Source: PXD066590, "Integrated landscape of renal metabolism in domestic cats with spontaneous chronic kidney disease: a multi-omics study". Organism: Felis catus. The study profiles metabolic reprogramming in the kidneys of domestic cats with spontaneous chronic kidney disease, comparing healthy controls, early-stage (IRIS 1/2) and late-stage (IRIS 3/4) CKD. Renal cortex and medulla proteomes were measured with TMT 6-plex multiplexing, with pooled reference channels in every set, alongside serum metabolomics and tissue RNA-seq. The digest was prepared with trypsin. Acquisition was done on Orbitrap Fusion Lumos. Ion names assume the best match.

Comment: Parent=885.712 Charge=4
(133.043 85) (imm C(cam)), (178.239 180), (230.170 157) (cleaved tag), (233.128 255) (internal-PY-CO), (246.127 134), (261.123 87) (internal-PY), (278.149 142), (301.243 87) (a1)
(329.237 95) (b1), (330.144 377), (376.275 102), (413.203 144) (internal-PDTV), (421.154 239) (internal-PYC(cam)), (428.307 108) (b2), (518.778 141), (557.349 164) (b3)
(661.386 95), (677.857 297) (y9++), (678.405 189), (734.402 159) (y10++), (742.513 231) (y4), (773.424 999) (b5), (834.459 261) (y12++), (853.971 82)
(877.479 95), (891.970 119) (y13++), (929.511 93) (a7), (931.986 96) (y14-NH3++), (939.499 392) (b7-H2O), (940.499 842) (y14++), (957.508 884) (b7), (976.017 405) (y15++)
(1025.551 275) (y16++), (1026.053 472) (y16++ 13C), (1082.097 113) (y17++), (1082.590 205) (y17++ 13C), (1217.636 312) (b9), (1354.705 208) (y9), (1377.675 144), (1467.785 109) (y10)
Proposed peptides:
  (tmt)-VVETDPSPYC(cam)IVAPDTVIHC(cam)EGEPIK(tmt)R (confidence 0.99)
PTMs: a TMT 6/10/11-plex tag on the N-terminus, carbamidomethylation on C10, carbamidomethylation on C20 and a TMT 6/10/11-plex tag on K26; Chemical formula: C150[13C]8H253N37[15N]2O48S2; Monoisotopic mass: 3538.8206 Da; Share of listed intensity explained: 82%; Taxon: Felis catus; Precursor neutral mass: 3538.819 Da; Order taken from the database: T4-D5, P6-S7, P8-Y9, T16-V17, H19-E23, P24-R27